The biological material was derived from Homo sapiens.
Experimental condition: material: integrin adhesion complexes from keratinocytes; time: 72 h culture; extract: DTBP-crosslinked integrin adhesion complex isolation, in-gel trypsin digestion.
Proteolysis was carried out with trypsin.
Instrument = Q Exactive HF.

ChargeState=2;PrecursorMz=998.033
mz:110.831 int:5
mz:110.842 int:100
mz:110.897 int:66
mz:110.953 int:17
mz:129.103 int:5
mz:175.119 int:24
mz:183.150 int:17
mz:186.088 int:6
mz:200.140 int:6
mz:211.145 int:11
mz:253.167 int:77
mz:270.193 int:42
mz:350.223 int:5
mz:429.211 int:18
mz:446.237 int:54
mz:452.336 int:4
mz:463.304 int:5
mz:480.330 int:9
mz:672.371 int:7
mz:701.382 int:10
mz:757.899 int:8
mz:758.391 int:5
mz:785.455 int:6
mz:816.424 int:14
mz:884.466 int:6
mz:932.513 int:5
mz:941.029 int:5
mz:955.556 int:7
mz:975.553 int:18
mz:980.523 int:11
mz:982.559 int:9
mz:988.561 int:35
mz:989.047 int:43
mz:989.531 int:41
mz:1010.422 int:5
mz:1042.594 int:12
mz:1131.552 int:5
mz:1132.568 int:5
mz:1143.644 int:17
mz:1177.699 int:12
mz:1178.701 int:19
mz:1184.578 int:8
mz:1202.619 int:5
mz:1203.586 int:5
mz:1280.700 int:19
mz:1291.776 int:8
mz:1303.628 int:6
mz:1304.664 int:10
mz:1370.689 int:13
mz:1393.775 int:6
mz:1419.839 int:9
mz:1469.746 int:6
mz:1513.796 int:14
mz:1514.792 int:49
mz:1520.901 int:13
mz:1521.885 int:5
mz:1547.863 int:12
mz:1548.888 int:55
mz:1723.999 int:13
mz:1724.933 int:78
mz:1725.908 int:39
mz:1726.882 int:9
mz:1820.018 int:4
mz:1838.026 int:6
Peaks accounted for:
175.119 y(1)
200.140 a(2)
270.193 y(2)-H2O
672.371 y(6)
785.455 y(7)
884.466 y(17)^2
955.556 y(9)
989.531 prec-NH3^2
1042.594 y(10)
1143.644 y(11)
1280.700 y(12)
1393.775 y(13)
Best match: QVSASELHTSGILGPETLR
Confidence in the match: 90%
Mods: none
Molecular formula: C85H143N25O30
Explained intensity: 16%
Bonds covered: 9 of 18
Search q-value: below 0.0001